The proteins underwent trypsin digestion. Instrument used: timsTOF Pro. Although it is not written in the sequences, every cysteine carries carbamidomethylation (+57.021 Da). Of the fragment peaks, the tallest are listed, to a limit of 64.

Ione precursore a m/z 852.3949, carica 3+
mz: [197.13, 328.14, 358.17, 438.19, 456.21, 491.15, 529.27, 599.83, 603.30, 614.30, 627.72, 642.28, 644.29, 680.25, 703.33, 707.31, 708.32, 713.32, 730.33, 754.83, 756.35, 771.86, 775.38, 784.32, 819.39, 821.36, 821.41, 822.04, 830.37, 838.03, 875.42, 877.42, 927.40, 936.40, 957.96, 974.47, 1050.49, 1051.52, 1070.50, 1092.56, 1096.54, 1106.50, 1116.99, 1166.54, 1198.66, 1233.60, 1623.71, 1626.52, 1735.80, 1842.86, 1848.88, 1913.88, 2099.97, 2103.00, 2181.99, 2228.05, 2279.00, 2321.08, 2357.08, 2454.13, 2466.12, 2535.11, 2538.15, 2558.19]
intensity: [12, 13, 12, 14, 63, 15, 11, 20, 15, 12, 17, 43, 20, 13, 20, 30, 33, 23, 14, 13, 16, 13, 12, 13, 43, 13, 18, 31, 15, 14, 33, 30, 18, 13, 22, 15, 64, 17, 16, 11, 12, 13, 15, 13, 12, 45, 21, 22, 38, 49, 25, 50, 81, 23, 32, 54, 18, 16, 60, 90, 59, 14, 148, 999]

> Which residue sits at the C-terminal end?
Residue: alanine (A).

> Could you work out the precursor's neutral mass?
It is 2554.163 Da, since (m/z − 1.00728) × 3 gives that value.

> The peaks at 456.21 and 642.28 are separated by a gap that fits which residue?
That is a gap of 186.07, so it matches tryptophan (W) (residue mass 186.08).

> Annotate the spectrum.
328.14: b_3; 438.19: b_4-H2O; 456.21: b_4; 614.30: a_5; 642.28: b_5; 707.31: y_6; 713.32: b_6; 730.33: y_12 2+; 754.83: b_13 2+; 821.36: y_14-NH3 2+; 877.42: y_15-H2O 2+; 1050.49: y_18 2+; 1096.54: b_10; 1233.60: b_11; 1735.80: b_15; 1842.86: y_16; 1848.88: b_16; 1913.88: y_17; 2099.97: y_18; 2181.99: b_19; 2228.05: y_19; 2357.08: y_20; 2454.13: y_21; 2466.12: b_21

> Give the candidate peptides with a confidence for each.
- TPEQWAAIQAHCDNLIFEGFHA, very strong, 99%

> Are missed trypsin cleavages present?
Missed sites: 0.

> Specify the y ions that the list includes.
y6, y12, y16, y17, y18, y19, y20 and y21.

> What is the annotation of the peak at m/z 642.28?
The ion b_5 accounts for m/z 642.28: the first 5 residues (TPEQW), charge 1+.

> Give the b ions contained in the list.
b3, b4, b5, b6, b10, b11, b13, b15, b16, b19 and b21.